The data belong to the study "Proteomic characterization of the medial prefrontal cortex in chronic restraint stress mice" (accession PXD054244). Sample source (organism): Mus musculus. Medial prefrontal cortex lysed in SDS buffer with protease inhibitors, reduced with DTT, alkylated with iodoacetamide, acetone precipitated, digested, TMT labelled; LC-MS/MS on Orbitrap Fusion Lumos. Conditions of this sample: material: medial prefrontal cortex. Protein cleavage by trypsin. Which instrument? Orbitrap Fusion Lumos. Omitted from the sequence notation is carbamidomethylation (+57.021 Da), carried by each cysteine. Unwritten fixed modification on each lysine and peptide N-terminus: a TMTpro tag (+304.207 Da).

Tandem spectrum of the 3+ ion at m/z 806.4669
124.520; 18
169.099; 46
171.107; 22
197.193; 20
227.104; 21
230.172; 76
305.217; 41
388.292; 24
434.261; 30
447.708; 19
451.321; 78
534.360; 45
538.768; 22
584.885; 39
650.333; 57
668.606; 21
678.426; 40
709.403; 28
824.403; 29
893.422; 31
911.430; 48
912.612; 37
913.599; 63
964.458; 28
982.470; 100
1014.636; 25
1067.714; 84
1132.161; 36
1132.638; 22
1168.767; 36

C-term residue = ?
K, that is, lysine.

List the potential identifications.
ETDSSSAPAVTPSKK
Certainty: almost certain
Other contenders: none

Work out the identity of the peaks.
451.321 y1, 1067.714 y4, 534.360 y4²⁺, 1168.767 y5, 584.885 y5²⁺, 434.261 b1, 650.333 b3, 824.403 b5, 911.430 b6, 982.470 b7, 893.422 b6-H2O, 964.458 b7-H2O, 169.099 internal AP, 305.217 intact tag

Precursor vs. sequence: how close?
Calculated m/z 806.4616 implies an error of +6.5 ppm.

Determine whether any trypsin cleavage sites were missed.
Yes, 1; the enzyme did not cut after K14.

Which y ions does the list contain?
y1, y4 and y5.

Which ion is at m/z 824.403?
The peak at m/z 824.403 belongs to b5, i.e. the first 5 residues (ETDSS), charge 1+.